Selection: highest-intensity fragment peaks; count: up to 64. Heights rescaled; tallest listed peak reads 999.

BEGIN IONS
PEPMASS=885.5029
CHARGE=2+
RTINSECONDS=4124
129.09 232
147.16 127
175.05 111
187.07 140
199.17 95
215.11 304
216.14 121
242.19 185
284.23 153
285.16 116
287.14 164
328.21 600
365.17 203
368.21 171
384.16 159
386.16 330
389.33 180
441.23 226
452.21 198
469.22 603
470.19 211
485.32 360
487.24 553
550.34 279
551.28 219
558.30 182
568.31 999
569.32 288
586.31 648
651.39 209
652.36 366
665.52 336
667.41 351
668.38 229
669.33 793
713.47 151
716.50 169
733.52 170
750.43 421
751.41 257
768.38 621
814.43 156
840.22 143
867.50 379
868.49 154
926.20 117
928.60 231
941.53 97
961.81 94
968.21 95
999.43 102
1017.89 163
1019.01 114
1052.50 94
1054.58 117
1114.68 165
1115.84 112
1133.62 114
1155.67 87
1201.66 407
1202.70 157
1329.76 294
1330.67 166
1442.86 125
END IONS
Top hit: DVIIKSDAPDTLLLEK, 99%
Chemical formula: C79H136N18O27
Bond coverage: 10 of 15
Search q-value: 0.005
From protein: Geranylgeranyl transferase type-2 subunit beta (RABGGTB, P53611)
Residues: 7-22
Observed mass: 1768.991 Da
Order not shown by the fragments: D1-V2, D7-A8, P9-D10, L14-E15
Identified fragments: 147.16 y1, 389.33 y3, 716.50 y6, 928.60 y8, 1114.68 y10, 558.30 y10 2+, 1201.66 y11, 1329.76 y12, 665.52 y12 2+, 1442.86 y13, 215.11 b2, 328.21 b3, 441.23 b4, 1054.58 b10, 1155.67 b11, 129.09 y1-H2O, 485.32 y4-NH3, 814.43 y7-NH3, 187.07 a2, 1115.84 y10 isotope, 1202.70 y11 isotope, 1330.67 y12 isotope

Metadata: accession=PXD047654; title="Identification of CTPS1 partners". Source species: Homo sapiens. Cleavage enzyme: trypsin. Fragmentation by HCD; spectra measured on Orbitrap Fusion. Fragments were measured at unit resolution, so match them within 0.5 m/z.